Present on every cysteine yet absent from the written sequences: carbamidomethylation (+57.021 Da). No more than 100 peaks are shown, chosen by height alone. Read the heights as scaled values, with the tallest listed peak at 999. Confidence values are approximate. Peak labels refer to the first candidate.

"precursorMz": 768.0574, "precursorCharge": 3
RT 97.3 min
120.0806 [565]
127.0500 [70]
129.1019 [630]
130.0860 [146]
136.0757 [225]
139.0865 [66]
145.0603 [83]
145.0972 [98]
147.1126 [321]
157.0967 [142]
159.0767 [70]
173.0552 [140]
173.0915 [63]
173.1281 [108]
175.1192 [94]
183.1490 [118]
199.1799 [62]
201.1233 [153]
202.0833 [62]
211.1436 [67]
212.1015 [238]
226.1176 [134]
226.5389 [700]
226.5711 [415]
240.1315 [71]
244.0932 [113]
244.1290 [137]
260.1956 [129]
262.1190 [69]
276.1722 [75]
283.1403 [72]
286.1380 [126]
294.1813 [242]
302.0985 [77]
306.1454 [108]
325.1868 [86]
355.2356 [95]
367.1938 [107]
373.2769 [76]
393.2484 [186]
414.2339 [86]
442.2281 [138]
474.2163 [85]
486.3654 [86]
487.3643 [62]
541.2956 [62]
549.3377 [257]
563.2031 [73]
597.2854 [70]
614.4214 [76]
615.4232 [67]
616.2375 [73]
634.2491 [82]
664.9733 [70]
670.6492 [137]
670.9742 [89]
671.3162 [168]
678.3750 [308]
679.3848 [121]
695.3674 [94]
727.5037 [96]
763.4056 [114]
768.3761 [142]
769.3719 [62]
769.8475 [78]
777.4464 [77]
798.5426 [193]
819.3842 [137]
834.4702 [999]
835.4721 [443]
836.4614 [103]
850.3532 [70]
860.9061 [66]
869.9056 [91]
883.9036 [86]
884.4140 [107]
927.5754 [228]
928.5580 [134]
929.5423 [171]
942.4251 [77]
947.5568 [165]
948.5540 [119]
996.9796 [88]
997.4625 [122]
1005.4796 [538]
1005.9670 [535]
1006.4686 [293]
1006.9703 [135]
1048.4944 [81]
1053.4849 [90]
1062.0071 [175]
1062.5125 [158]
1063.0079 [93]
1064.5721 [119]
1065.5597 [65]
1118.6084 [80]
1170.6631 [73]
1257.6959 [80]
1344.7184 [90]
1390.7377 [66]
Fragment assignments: y1 147.1126, y2 260.1956, y3 373.2769, y4 486.3654, y5 614.4214, y6 727.5037, y7 798.5426, y8 927.5754, y10 1170.6631, y11 1257.6959, y12 1344.7184, y20^2 1065.5597, b2 173.0552, b3 302.0985, b6 563.2031, b7 634.2491, y1-H2O 129.1019, y1-NH3 130.0860, b7-H2O 616.2375, a2 145.0603, F immonium 120.0806
Sequence: GDEGGFAPNLSSNEEAIQLLIK (prob. 0.99)
PTMs: none | Explained intensity: 22% | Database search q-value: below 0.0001 | From protein: Enolase (eno, H9UEN1) | Location: 204-225 | Organism: Fervidobacterium pennivorans | Precursor neutral mass: 2301.150 Da

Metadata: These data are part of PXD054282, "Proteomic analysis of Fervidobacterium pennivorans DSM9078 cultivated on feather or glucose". The sample was prepared from Fervidobacterium pennivorans DSM 9078. Experimental condition: strain: DSM 9078; genome: CP003260. Proteins were digested with trypsin. The measurements were made on Orbitrap Exploris 480.